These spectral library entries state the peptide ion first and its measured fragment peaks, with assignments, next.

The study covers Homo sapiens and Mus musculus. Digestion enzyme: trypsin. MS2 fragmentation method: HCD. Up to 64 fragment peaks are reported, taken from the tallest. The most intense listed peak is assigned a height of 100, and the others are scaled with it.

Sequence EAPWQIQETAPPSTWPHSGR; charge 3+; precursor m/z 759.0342
101.071;9 imm(Q)
102.055;9 a1
110.072;16 imm(H)
120.081;15
129.102;11
130.087;5
136.076;24
141.102;8 internal AP-CO
143.118;4
147.047;5
147.113;8
155.082;6
159.092;16 imm(W)
169.097;6 internal AP
173.092;11 a2
173.128;5
175.119;8 y1
185.165;8
197.129;4
201.087;6 b2
201.123;7
204.134;5
213.087;5
213.160;10
215.139;4
242.150;9 internal QI
249.161;4
256.145;10 internal PW-CO
258.109;6 internal QE
277.145;7 y5++
282.145;5 internal PPS
284.140;18 internal PW
286.140;4 internal PST
301.164;6 y3-H2O
319.173;6 y3
341.146;6 internal QET-H2O
359.157;4 internal QET
365.182;5
412.197;42 y7-NH3++
433.213;5
438.214;5
456.229;6 y4
483.235;5 internal APWQ
512.752;13 y9++
525.283;10 internal PWQI
552.271;6 y10-H2O++
553.284;43 y5
561.278;100 y10++
594.266;5 b5-H2O
612.278;4 b5
653.341;7 internal PWQIQ
707.351;6 b6-H2O
739.363;9 y6
782.385;5 internal PWQIQE
840.411;7 y7
865.420;5
927.444;9 y8
929.448;7
936.457;6
954.469;6
1024.496;29 y9
1121.549;40 y10
1192.584;5 y11
1200.634;4
Confidence: 0.99

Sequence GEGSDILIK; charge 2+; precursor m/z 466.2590
101.071;3
102.055;26 imm(E)
110.072;11
113.071;3
120.081;8
124.040;21
129.102;33 y1-H2O
130.086;20 y1-NH3
136.076;9
141.066;79
142.051;6
143.118;8
145.061;2 internal GS
147.113;39 y1
159.077;100 a2
159.089;2
169.061;3 b2-H2O
170.045;4
173.129;4
175.120;6
187.071;46 b2
199.180;7 internal IL-CO
200.140;7
201.124;7 internal DI-CO
204.134;3
227.176;8 internal IL
228.134;4
229.116;4 internal DI
242.078;5 internal GSD-H2O
242.186;3 y2-H2O
244.093;5 b3
260.088;10 internal GSD
260.197;27 y2
270.155;2
316.148;5 internal SDI
327.167;3
342.202;5 internal DIL
345.176;14
355.162;2
371.119;5
373.172;28 internal GSDI
373.280;21 y3
429.235;3 y8-NH3++
440.246;4
441.231;5
442.242;3
456.211;3
458.261;15
468.245;7
484.203;5
486.256;27
486.363;12 y4
517.257;3
555.805;3
571.344;3
581.327;4
599.342;5
601.393;8 y5
630.340;3
654.311;3 b7-H2O
688.424;7 y6
727.432;4 y7-H2O
729.410;3
745.445;56 y7
Confidence: 0.99

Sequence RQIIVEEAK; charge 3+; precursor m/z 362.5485
101.071;3 imm(Q)
102.055;10 imm(E)
110.072;11
112.087;7 imm(R-NH3)
115.087;5
120.081;10
127.087;4
129.102;35 y1-H2O
130.086;18 y1-NH3
136.076;18
141.102;6
143.118;10
147.113;31 y1
152.071;3
155.082;4
157.108;10
158.093;3
159.113;3
169.097;3
169.133;10
173.129;9
174.134;3
175.119;15
177.118;7
183.113;4
185.165;3
185.632;22
193.097;11
197.129;5
200.139;8 y2-H2O
201.123;17 y2-NH3
204.134;3
218.150;40 y2
226.119;3
229.118;20 internal VE
231.096;3 internal EE-CO
241.082;4 internal EE-H2O
242.172;5
249.160;5
257.172;11 a2
259.092;7 internal EE
268.141;6 b2-NH3
272.172;11
285.167;71 b2
302.195;3
329.182;22 y3-H2O
330.130;4 internal EEA
347.192;13 y3
358.161;13 internal VEE
370.256;70 a3
374.210;3
381.226;3 b3-NH3
398.251;100 b3
429.198;3 internal VEEA
458.223;15 y4-H2O
476.235;25 y4
483.340;19 a4
511.335;24 b4
559.239;5
575.304;44 y5
582.412;3
583.323;3
616.263;4
688.390;4 y6
Confidence: 0.99

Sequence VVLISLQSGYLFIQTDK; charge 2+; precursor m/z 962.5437
101.071;20 imm(Q)
102.055;14
104.053;10
110.072;26
120.081;63 imm(F)
126.055;24
129.102;51 y1-H2O
130.065;31
130.086;19 y1-NH3
132.080;13
136.076;79 imm(Y)
141.102;12
147.113;23 y1
157.133;11
159.092;83
169.097;17
171.149;34 a2
173.128;12
185.092;15
185.128;11
195.112;12
197.128;13
199.144;100 b2
199.180;25
201.123;22
207.112;21
213.159;16
217.133;13
219.150;18
227.175;14
228.134;13
233.128;29
235.107;15
242.149;10
244.165;28
245.128;11
247.143;14
260.139;12
261.123;36
282.180;13
284.138;11
288.133;15
296.196;24 internal LIS-H2O
312.228;67 b3
314.205;11 internal LIS
331.196;14
363.186;12 y3
374.206;16
381.247;22
399.261;10
474.219;13 y4-NH3
491.248;22 y4
494.333;11 b5-H2O
604.326;19 y5
608.354;12
674.387;22
751.398;19 y6
1051.545;11
1171.598;23 y10
1184.659;11
1185.670;11
1282.649;13
1378.778;12
1499.790;16 y13
Confidence: 0.99